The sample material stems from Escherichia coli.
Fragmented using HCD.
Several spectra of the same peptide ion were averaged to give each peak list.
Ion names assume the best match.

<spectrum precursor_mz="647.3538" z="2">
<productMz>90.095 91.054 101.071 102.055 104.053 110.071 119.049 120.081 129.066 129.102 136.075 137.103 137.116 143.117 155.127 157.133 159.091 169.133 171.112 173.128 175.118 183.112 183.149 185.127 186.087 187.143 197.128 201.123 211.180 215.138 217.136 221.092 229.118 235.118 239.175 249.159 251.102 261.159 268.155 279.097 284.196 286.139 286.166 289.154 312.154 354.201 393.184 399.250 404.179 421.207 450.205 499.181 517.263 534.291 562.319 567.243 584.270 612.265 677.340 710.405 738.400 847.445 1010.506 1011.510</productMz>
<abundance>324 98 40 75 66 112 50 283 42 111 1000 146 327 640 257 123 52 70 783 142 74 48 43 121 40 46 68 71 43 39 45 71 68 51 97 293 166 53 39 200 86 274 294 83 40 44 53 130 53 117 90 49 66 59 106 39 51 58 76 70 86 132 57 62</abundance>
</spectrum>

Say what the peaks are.
155.127 y1 +K[+8.0142], 286.166 y2 +M, 399.250 y3 +L, 677.340 y5 +DY, 847.445 y7 +GI, 1010.506 y8 +Y, 171.112 b2 +VA, 284.196 b3 +L, 137.116 y1-H2O, 268.155 y2-H2O, 143.117 a2, 157.133 int(AL-CO), 185.127 int(AL), 201.123 int(ID-CO), 221.092 int(YG), 229.118 int(ID), 251.102 int(DY-CO), 279.097 int(DY), 286.139 int(GID), 104.053 M immonium, 136.075 Y immonium, 1011.510 y8 M+1

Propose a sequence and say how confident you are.
VALYGIDYLMK[+8.0142], probability 0.99

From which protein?
Formate acetyltransferase 1 (pflB, P09373), residues 185 to 195.

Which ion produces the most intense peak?
mz=136.075; ion=Y immonium; description=the immonium ion of tyrosine

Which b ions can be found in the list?
b2 and b3.